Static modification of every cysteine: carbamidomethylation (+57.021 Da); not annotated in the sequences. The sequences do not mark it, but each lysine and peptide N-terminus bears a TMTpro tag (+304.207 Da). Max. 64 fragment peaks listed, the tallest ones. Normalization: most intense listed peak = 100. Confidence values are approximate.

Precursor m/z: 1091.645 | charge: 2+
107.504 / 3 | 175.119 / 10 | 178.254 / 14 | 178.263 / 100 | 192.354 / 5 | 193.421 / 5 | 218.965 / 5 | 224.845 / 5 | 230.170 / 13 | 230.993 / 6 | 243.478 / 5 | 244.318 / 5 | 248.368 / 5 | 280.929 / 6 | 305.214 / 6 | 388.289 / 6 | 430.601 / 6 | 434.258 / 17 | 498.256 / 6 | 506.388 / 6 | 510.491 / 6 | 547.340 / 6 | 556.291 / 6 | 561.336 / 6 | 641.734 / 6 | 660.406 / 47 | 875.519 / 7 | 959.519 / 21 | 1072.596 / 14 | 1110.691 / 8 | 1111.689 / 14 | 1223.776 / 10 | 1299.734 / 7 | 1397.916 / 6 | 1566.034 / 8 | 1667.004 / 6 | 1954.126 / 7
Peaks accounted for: 175.119 y1+ +R; 561.336 y5+; 660.406 y6+ +V; 959.519 y9+ +PSD; 1072.596 y10+ +L; 434.258 b1+ +E; 547.340 b2+ +L; 1110.691 b4+ +MK; 1223.776 b5+ +L; 498.256 internal-PSDVV; 305.214 cleaved tag
Candidate peptides: {"ELMKLPSDVVTSVR": 0.99}
PTMs: only the fixed ones | Chemical formula: C84[13C]14H170N20[15N]4O28S | Calculated mass: 2181.2688 Da | Matched intensity: 36% | From protein: Ornithine aminotransferase, mitochondrial (Oat, P29758) | Location: 359-372 | Taxon: Mus musculus | Observed mass: 2181.275 Da

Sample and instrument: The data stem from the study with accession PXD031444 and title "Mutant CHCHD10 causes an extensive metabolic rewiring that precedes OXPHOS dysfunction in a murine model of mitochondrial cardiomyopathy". Source species: Mus musculus. Sample conditions: material: heart. Proteolysis was carried out with trypsin. Peptides were fragmented with HCD and the spectra were recorded on Orbitrap Fusion Lumos.